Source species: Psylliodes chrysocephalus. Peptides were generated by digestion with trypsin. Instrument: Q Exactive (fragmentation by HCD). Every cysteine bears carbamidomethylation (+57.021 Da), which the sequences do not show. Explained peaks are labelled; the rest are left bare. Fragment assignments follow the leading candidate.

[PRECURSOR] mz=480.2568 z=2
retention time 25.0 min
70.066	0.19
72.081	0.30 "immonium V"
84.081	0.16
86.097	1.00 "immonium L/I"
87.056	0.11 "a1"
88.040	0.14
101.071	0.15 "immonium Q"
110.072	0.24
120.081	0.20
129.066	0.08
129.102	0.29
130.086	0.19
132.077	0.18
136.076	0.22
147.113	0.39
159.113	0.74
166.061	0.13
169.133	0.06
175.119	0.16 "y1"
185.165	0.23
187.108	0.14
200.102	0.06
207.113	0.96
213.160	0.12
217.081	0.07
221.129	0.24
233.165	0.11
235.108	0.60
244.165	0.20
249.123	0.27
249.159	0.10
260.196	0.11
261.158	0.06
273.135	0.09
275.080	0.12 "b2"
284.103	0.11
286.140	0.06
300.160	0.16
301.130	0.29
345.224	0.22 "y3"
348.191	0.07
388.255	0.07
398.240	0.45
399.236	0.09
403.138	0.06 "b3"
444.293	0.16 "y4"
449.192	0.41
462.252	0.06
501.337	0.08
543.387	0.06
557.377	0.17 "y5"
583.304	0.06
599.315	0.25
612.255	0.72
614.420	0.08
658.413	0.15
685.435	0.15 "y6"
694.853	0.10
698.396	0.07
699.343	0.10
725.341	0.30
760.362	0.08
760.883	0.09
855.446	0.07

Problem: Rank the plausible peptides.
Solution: NCQLVGLR
How sure: 99%
Could also be: none found

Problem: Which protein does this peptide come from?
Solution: Alpha-amylase (PSYICH_LOCUS10094, A0A9P0GHB7), residues 163 to 170.

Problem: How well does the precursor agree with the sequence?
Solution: Computed m/z 480.2582, giving -2.9 ppm error.